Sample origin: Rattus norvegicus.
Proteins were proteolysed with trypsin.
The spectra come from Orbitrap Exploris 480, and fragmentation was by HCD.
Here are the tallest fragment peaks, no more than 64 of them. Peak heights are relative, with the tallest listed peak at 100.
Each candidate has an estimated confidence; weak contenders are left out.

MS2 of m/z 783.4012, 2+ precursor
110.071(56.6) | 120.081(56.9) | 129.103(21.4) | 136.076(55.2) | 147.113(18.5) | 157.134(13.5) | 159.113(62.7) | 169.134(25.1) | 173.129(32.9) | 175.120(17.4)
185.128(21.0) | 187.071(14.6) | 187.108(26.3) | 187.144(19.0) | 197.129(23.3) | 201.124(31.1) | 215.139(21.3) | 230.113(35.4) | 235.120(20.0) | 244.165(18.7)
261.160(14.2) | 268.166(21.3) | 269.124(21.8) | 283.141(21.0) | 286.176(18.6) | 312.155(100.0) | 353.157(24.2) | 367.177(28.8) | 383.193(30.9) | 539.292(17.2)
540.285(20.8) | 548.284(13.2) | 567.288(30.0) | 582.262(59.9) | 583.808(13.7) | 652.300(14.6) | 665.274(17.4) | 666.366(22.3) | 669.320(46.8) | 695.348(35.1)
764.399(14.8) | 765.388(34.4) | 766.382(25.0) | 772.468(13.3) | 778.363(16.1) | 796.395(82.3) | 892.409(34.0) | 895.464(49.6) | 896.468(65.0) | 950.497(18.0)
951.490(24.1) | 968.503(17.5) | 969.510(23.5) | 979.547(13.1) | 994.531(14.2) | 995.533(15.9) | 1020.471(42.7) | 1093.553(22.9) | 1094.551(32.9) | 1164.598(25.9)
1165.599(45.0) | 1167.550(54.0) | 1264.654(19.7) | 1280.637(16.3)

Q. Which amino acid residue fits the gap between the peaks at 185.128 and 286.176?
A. For a gap of 101.048, the match is threonine (T), with residue mass 101.048.

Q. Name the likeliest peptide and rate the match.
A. ALTLFQNINNC[Methylthio]LR (prob. 0.99)

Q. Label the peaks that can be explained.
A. immonium F = 120.081; a2+ = 157.134; y1+ = 175.120; b2+ = 185.128; b3-H2O+ = 268.166; b3+ = 286.176; y5+ = 665.274; y6+ = 778.363; y7+ = 892.409; y8+ = 1020.471; y9+ = 1167.550; y10+ = 1280.637

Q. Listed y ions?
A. y1, y5, y6, y7, y8, y9 and y10.

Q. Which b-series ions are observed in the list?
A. b2 and b3.